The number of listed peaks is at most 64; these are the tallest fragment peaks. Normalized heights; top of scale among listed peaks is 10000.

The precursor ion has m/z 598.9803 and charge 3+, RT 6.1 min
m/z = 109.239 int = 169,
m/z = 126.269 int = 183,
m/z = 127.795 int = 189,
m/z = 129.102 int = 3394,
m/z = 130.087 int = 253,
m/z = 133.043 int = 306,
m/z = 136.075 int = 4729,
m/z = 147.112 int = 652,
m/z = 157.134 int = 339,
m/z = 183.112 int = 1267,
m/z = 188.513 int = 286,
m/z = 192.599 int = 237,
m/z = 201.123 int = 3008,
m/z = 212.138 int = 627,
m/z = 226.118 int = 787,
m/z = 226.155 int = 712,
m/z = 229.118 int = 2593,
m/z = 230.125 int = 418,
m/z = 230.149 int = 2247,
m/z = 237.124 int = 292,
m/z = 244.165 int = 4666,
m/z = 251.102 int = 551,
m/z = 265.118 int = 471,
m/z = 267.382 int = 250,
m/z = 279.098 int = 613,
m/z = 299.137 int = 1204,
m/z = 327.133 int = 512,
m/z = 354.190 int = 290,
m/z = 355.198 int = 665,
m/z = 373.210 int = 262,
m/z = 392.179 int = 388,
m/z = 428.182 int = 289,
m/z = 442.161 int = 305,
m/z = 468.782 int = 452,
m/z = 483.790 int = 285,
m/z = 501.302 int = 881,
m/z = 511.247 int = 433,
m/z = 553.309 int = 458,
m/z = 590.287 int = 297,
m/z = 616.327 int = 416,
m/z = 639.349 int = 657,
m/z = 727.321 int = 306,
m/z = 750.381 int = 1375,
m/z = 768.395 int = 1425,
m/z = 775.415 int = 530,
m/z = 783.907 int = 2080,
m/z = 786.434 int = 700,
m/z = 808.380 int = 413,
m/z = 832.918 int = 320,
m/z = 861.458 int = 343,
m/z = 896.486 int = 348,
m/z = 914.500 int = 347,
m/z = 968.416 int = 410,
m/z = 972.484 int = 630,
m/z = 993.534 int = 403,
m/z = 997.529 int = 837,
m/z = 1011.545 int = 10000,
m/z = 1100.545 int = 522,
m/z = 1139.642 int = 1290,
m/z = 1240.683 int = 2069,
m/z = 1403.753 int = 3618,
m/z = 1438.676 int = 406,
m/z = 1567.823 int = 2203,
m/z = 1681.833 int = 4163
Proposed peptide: LDYYTKPQGLDKEPK
ID confidence: 0.99
PTMs: none
Elemental formula: C82H127N19O26
Theoretical neutral mass: 1793.9200 Da
Precursor error: -0.5 ppm
Bond coverage: 13 of 14
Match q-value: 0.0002
Residues whose order the peaks leave open: G9-L10
Identified fragments:
m/z = 109.239 int = 169 ion = ?,
m/z = 126.269 int = 183 ion = ?,
m/z = 127.795 int = 189 ion = ?,
m/z = 129.102 int = 3394 ion = y1-H2O,
m/z = 130.087 int = 253 ion = y1-NH3,
m/z = 133.043 int = 306 ion = ?,
m/z = 136.075 int = 4729 ion = imm. Y,
m/z = 147.112 int = 652 ion = y1,
m/z = 157.134 int = 339 ion = ?,
m/z = 183.112 int = 1267 ion = ?,
m/z = 188.513 int = 286 ion = ?,
m/z = 192.599 int = 237 ion = ?,
m/z = 201.123 int = 3008 ion = a2,
m/z = 212.138 int = 627 ion = int. TK-H2O,
m/z = 226.118 int = 787 ion = int. PQ,
m/z = 226.155 int = 712 ion = y2-H2O,
m/z = 229.118 int = 2593 ion = b2,
m/z = 230.125 int = 418 ion = ?,
m/z = 230.149 int = 2247 ion = int. TK,
m/z = 237.124 int = 292 ion = int. YT-CO,
m/z = 244.165 int = 4666 ion = y2,
m/z = 251.102 int = 551 ion = int. DY-CO,
m/z = 265.118 int = 471 ion = int. YT,
m/z = 267.382 int = 250 ion = ?,
m/z = 279.098 int = 613 ion = int. DY,
m/z = 299.137 int = 1204 ion = int. YY-CO,
m/z = 327.133 int = 512 ion = int. YY,
m/z = 354.190 int = 290 ion = ?,
m/z = 355.198 int = 665 ion = y3-H2O,
m/z = 373.210 int = 262 ion = y3,
m/z = 392.179 int = 388 ion = b3,
m/z = 428.182 int = 289 ion = int. YYT,
m/z = 442.161 int = 305 ion = int. DYY,
m/z = 468.782 int = 452 ion = ?,
m/z = 483.790 int = 285 ion = ?,
m/z = 501.302 int = 881 ion = y4,
m/z = 511.247 int = 433 ion = int. PQGLD,
m/z = 553.309 int = 458 ion = ?,
m/z = 590.287 int = 297 ion = ?,
m/z = 616.327 int = 416 ion = y5,
m/z = 639.349 int = 657 ion = int. PQGLDK,
m/z = 727.321 int = 306 ion = ?,
m/z = 750.381 int = 1375 ion = ?,
m/z = 768.395 int = 1425 ion = ?,
m/z = 775.415 int = 530 ion = ?,
m/z = 783.907 int = 2080 ion = y13++,
m/z = 786.434 int = 700 ion = y7,
m/z = 808.380 int = 413 ion = ?,
m/z = 832.918 int = 320 ion = y14-NH3++,
m/z = 861.458 int = 343 ion = ?,
m/z = 896.486 int = 348 ion = y8-H2O,
m/z = 914.500 int = 347 ion = y8,
m/z = 968.416 int = 410 ion = ?,
m/z = 972.484 int = 630 ion = ?,
m/z = 993.534 int = 403 ion = y9-H2O,
m/z = 997.529 int = 837 ion = ?,
m/z = 1011.545 int = 10000 ion = y9,
m/z = 1100.545 int = 522 ion = ?,
m/z = 1139.642 int = 1290 ion = y10,
m/z = 1240.683 int = 2069 ion = y11,
m/z = 1403.753 int = 3618 ion = y12,
m/z = 1438.676 int = 406 ion = ?,
m/z = 1567.823 int = 2203 ion = ?,
m/z = 1681.833 int = 4163 ion = y14

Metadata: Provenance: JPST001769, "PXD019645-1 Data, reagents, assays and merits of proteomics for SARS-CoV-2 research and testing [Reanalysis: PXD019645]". Enzyme: trypsin. The spectra were recorded on Orbitrap Fusion Lumos.